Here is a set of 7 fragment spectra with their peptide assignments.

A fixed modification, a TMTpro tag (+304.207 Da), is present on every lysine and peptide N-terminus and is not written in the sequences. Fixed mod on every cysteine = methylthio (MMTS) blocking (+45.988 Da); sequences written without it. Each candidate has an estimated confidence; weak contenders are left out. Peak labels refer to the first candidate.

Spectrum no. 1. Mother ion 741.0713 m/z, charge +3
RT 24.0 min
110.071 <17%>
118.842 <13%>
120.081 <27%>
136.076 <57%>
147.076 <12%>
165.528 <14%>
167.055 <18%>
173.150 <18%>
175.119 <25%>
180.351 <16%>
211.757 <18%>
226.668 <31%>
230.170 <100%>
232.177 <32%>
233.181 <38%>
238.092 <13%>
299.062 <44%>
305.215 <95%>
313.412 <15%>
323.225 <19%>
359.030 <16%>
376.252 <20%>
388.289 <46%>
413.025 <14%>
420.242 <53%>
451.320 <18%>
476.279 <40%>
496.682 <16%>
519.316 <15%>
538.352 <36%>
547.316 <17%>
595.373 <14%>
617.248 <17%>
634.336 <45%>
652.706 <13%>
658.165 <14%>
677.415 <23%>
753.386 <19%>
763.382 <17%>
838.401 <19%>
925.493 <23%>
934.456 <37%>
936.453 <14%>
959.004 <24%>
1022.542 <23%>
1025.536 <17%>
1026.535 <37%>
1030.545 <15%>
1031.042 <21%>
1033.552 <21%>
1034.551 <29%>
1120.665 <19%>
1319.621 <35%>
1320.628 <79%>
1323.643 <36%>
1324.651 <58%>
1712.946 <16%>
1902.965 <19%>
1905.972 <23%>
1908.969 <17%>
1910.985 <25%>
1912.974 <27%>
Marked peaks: 305.215: whole tag, 420.242: b1, 451.320: y1, 519.316: b2, 538.352: y2, 634.336: b3, 763.382: b4, 925.493: y6, 1026.535: y7
Call: DVDEKTGNSESK - strong, 90%
Protein's organism: Homo sapiens

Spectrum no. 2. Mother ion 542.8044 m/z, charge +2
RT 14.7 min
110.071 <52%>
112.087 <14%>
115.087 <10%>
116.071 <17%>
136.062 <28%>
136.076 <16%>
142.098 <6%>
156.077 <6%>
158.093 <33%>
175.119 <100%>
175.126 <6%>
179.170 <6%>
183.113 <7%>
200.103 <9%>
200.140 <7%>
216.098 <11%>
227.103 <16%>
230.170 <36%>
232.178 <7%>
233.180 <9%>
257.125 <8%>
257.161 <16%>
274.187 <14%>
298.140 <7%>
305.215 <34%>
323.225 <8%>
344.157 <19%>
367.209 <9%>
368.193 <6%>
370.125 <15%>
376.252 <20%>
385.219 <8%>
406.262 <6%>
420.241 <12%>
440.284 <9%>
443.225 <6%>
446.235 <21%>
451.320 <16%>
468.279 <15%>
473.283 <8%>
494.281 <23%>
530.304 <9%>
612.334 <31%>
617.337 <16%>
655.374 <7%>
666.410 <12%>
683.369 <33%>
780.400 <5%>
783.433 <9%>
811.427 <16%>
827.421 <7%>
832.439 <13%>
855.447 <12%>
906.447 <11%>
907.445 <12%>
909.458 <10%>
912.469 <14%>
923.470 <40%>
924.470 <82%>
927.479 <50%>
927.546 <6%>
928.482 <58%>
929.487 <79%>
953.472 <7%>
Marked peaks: 112.087: imm(R-NH3), 136.076: imm(Y), 158.093: y1-NH3, 175.119: y1, 216.098: internal SGA, 257.125: internal GAQ, 257.161: y2-NH3, 274.187: y2, 305.215: whole tag, 344.157: internal SGAQ, 385.219: y3-NH3, 440.284: a1, 468.279: b1, 473.283: y4, 530.304: y5, 612.334: b3, 617.337: y6, 655.374: a4, 683.369: b4, 783.433: a5, 811.427: b5
Call: YSGAQVR - very strong, 99%
Protein's organism: Homo sapiens

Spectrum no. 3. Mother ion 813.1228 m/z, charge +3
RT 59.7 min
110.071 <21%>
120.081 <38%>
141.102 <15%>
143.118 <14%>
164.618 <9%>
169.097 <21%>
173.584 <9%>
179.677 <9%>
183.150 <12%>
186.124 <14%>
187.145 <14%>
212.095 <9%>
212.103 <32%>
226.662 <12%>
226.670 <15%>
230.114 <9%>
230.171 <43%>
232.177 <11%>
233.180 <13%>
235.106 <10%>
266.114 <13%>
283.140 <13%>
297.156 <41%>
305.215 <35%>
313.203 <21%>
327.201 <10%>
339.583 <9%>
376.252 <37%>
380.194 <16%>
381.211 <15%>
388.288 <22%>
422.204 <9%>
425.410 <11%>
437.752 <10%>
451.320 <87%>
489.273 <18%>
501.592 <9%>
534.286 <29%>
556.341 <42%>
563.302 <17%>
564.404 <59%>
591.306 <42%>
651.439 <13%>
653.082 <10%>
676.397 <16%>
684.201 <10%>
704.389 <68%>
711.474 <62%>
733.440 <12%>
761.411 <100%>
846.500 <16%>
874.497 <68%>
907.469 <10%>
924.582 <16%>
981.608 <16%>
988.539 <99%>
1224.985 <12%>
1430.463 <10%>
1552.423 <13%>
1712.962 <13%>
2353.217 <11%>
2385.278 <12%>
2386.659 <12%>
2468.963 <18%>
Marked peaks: 120.081: imm(F), 141.102: internal PA-CO, 169.097: internal PA, 212.103: internal NP, 230.114: internal QT, 283.140: internal NPA, 297.156: internal PAQ, 305.215: whole tag, 451.320: y1, 534.286: b2, 564.404: y2, 591.306: b3, 676.397: a4, 704.389: b4, 711.474: y3, 761.411: b5, 846.500: a6, 874.497: b6, 924.582: y5, 981.608: y6, 988.539: b7
Call: NDGIGINPAQTAGNVFLK - very strong, 99%
Protein's organism: Homo sapiens

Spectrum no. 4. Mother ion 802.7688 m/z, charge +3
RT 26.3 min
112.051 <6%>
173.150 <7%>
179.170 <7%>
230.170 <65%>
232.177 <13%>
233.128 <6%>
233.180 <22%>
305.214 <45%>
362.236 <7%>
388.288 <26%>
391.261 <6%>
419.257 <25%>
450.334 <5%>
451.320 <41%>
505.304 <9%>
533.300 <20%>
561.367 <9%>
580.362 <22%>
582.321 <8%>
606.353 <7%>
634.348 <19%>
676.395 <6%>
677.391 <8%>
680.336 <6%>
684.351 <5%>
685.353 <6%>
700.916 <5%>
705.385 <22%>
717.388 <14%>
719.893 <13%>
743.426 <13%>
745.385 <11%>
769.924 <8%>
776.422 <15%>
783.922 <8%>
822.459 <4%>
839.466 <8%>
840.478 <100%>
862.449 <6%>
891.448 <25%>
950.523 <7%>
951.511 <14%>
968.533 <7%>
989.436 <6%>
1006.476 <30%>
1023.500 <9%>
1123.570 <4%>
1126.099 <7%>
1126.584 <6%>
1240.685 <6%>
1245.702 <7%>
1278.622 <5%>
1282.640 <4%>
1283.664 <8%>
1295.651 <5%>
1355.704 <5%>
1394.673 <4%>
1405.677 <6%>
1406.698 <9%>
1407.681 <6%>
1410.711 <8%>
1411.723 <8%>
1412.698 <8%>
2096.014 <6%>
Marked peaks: 305.214: whole tag, 391.261: a1, 419.257: b1, 451.320: y1, 505.304: a2, 533.300: b2, 561.367: internal KQ, 580.362: y2, 606.353: a3, 634.348: b3, 676.395: internal DKQ, 677.391: a4, 700.916: y6++, 705.385: b4, 719.893: b8++, 743.426: y3, 776.422: b5, 783.922: b9++, 840.478: y4, 891.448: b6, 950.523: y5-H2O, 951.511: y5-NH3, 968.533: y5, 1006.476: b7
Call: NNTAADDKQPYEK - very strong, 99%
Protein's organism: Homo sapiens

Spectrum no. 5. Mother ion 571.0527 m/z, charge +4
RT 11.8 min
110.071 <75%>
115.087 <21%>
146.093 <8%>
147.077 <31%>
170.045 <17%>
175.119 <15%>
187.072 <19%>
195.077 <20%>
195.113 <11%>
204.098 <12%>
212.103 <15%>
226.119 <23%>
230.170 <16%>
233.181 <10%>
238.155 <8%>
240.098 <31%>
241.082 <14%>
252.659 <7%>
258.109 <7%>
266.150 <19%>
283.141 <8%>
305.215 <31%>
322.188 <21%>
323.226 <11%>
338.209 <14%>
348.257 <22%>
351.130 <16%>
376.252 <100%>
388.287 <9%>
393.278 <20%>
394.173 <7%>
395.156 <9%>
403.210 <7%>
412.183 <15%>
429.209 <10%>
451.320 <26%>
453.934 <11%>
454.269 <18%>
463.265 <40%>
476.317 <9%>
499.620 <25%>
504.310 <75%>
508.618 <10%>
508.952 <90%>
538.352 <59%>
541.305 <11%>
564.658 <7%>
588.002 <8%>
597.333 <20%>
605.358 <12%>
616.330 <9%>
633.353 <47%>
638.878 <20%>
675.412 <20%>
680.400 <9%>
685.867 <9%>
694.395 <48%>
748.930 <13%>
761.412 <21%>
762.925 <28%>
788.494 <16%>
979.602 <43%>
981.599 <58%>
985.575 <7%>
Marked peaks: 110.071: imm(H), 305.215: whole tag, 338.209: y3++, 348.257: a1, 376.252: b1, 451.320: y1, 476.317: a2, 504.310: b2, 538.352: y2, 605.358: a3, 616.330: b3-NH3, 633.353: b3, 675.412: y3, 761.412: b4, 788.494: y4
Call: AQEQQQQM[Oxidation]AELHSK picked at isotope +1 - very strong, 98%
Protein's organism: Homo sapiens

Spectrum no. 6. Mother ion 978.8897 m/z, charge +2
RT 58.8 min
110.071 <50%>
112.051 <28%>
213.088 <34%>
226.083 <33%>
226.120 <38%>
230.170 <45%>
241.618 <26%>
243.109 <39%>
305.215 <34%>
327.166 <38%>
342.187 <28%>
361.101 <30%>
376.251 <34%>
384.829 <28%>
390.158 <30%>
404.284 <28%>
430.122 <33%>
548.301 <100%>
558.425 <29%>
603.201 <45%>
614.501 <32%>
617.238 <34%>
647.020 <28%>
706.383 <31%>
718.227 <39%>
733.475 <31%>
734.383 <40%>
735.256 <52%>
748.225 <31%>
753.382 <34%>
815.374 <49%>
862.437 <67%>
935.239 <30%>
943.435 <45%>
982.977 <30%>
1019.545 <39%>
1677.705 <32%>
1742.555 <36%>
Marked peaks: 243.109: y2-H2O, 305.215: whole tag, 361.101: internal CPN, 376.251: b1, 548.301: b3, 603.201: internal PGCGNQ, 706.383: a4, 718.227: y7-NH3, 734.383: b4, 735.256: y7, 862.437: b5
Call: AGDWQCPNPGCGNQN - strong, 90%
Protein's organism: Homo sapiens

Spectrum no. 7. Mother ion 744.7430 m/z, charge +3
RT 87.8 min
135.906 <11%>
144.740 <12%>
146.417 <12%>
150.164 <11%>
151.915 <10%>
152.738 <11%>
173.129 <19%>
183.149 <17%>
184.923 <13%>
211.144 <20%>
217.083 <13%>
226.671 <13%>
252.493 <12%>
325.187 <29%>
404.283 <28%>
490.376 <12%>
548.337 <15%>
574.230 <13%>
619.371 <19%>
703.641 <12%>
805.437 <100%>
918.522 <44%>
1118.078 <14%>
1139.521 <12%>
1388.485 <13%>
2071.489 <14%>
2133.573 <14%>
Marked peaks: 183.149: internal IP-CO, 211.144: internal IP, 217.083: internal SE, 325.187: internal PIN, 404.283: b1, 548.337: b3, 619.371: b4, 805.437: b6, 918.522: b7
Call: VGSAADIPINISETDLSLL - strong, 90%
Protein's organism: Homo sapiens

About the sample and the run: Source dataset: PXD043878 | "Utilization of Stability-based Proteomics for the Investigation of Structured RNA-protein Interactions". Species: Homo sapiens. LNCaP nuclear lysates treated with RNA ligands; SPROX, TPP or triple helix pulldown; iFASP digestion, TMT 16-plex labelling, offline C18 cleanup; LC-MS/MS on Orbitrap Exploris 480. Sample details: strain: LNCaP; material: nuclear lysate. Enzyme used for proteolysis: trypsin. The spectra come from Orbitrap Exploris 480, and fragmentation was by HCD.